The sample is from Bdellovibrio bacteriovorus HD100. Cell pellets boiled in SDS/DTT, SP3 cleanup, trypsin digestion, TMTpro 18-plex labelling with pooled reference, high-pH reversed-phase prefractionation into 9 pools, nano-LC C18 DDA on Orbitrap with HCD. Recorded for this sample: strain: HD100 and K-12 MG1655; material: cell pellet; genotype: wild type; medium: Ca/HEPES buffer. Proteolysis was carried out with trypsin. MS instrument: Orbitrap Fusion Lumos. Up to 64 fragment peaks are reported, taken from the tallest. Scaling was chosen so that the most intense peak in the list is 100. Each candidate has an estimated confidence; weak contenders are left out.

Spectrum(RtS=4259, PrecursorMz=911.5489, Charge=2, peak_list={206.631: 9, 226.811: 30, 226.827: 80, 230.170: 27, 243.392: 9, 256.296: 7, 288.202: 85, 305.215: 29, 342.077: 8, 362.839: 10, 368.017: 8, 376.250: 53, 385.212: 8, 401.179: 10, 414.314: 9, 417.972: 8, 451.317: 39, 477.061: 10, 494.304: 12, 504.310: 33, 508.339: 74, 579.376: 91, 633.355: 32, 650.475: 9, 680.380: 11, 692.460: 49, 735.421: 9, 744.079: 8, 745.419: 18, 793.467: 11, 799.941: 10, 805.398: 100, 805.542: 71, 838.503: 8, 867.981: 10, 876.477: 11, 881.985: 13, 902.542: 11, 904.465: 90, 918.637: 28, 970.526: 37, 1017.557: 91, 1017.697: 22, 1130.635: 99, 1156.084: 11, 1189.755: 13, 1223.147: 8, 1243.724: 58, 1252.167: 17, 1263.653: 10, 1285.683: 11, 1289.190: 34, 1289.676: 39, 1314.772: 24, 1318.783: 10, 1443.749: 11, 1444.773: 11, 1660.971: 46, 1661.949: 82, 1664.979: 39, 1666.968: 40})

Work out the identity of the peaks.
305.215 tag ion
376.250 b1
451.317 y1
504.310 b2
508.339 y2
579.376 y3
633.355 b3
692.460 y4
805.398 b5
805.542 y5
876.477 a6
902.542 precursor-H2O++
904.465 b6
918.637 y6
1017.557 b7
1017.697 y7
1130.635 b8
1189.755 y9
1243.724 b9
1314.772 b10
1318.783 y10

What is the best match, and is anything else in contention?
#1 [TMTpro]-AQEGDVILIAGK[TMTpro], probability 99%

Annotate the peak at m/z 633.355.
Peak m/z 633.355 -> b3: the first 3 residues (AQE), charge 1+.

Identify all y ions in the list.
y1, y2, y3, y4, y5, y6, y7, y9 and y10.

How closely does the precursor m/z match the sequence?
Since the calculated m/z is 911.5501, the error works out to -1.3 ppm.

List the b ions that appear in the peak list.
b1, b2, b3, b5, b6, b7, b8, b9 and b10.